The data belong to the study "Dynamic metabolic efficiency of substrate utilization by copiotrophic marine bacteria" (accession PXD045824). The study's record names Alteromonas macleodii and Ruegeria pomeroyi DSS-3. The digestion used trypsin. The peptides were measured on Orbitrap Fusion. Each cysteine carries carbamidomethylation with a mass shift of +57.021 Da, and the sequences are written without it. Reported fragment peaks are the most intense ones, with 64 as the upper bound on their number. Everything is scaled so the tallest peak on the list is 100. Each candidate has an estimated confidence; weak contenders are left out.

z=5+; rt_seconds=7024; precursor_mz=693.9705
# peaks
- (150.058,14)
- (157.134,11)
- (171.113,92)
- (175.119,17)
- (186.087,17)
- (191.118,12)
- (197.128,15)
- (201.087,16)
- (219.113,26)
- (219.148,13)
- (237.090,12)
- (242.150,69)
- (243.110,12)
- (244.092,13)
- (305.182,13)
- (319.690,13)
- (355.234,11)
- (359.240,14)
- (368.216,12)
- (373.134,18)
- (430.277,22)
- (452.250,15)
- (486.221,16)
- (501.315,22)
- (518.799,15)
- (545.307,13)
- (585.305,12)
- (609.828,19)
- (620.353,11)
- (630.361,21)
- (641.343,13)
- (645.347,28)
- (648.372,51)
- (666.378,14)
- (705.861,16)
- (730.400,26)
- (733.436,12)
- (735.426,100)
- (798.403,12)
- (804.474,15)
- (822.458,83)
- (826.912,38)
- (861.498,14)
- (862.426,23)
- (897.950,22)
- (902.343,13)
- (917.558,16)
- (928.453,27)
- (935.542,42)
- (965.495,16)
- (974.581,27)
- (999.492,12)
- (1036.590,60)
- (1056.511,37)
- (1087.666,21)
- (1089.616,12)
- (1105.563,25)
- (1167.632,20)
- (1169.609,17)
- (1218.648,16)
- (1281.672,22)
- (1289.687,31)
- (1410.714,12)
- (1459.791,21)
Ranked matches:
* AVALGAQHILLGDAEIVAAGGQENMTLSPHAAALR (confidence 99%)
Modified residues: none; Formula: C150H249N45O47S; Explained intensity: 64%; Protein match: Acetyl-CoA acetyltransferase (phbA, Q5LXA8); Position in protein: 94-128; Species: Ruegeria pomeroyi; Measured neutral mass: 3464.816 Da
Matched peaks:
175.119: y1+
359.240: y3+
430.277: y4+
501.315: y5+
319.690: y6++
735.426: y7+
368.216: y7++
822.458: y8+
935.542: y9+
1036.590: y10+
518.799: y10++
1167.632: y11+
1281.672: y12+
641.343: y12++
1410.714: y13+
705.861: y13++
798.403: y15++
826.912: y16++
862.426: y17++
897.950: y18++
171.113: b2+
242.150: b3+
355.234: b4+
861.498: b9+
974.581: b10+
1087.666: b11+
630.361: b13++
1459.791: b15+
730.400: b15++
186.087: int GQ
201.087: int AE
243.110: int GGQ
244.092: int EN
373.134: int GDAE